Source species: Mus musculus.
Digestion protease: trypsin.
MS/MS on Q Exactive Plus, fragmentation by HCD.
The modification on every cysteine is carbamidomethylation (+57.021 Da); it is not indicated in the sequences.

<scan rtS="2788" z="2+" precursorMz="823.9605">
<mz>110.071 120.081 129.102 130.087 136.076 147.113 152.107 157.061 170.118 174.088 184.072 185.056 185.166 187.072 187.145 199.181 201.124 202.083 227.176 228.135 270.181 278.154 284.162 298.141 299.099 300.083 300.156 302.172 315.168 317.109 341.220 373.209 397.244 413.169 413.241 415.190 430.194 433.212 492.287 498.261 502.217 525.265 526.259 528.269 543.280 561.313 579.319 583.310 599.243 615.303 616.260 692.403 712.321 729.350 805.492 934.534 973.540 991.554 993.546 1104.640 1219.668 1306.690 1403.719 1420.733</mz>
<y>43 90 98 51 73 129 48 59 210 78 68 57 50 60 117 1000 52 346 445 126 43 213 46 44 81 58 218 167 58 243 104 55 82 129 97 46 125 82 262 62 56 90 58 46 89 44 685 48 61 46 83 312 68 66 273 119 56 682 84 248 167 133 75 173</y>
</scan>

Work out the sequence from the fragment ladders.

The precursor sits at m/z 823.9605 with charge 2+, so the neutral mass is 1645.906 Da.

y ions read from the C-terminal end; the starting point is water plus a proton (19.018):
y1 147.113: +128.095 = K
y2 278.154: +131.041 = M
y? 492.287: +214.133 = a mass that would fit L/I + T
y? 579.319: +87.032 = S
y? 692.403: +113.084 = L/I
y? 805.492: +113.089 = L/I
y? 934.534: +129.042 = E
y? 991.554: +57.020 = G
y? 1104.640: +113.086 = L/I
y? 1219.668: +115.028 = D
y? 1306.690: +87.022 = S
y? 1420.733: +114.043 = N
Intact peptide (MH+) less the final y ion: 226.18 = a gap consistent with L/I + L/I

Reading the b ions from the N-terminus, with a proton (1.007) as the start:
b2 227.176: +226.169 = a gap consistent with L/I + L/I
b3 341.220: +114.044 = N
b5 543.280: +202.060 = a mass that would fit A + M, or D + S

Sequence with mass gaps: <gap 226.169>NSDLGELLS<gap 214.133>MK. L is written for L/I.

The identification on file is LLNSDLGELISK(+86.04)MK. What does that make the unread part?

LL weighs 226.168, for the gap of 226.169.
K(+86.04) weighs 214.132, for the gap of 214.133.
Peptide mass: 1645.896 Da (calculated).

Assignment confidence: fairly high
Explained peaks: y1-H2O at 129.102; y1-NH3 at 130.087; y1 at 147.113; internal NS-CO at 174.088; internal NS-H2O at 184.072; internal GE at 187.072; a2 at 199.181; internal IS at 201.124; internal NS at 202.083; b2 at 227.176; internal LN at 228.135; y2 at 278.154; internal SK(+86.04)-H2O at 284.162; internal NSD-H2O at 299.099; internal LGE at 300.156; internal SK(+86.04) at 302.172; internal LNS at 315.168; internal NSD at 317.109; b3 at 341.220; internal LGEL at 413.241; internal LNSD at 430.194; internal SK(+86.04)M at 433.212; y3 at 492.287; b5-H2O at 525.265; b5-NH3 at 526.259; b5 at 543.280; y4-H2O at 561.313; y4 at 579.319; y5 at 692.403; y6 at 805.492; y7 at 934.534; y8-H2O at 973.540; y8 at 991.554; y9 at 1104.640; y10 at 1219.668; y11 at 1306.690; y12-NH3 at 1403.719; y12 at 1420.733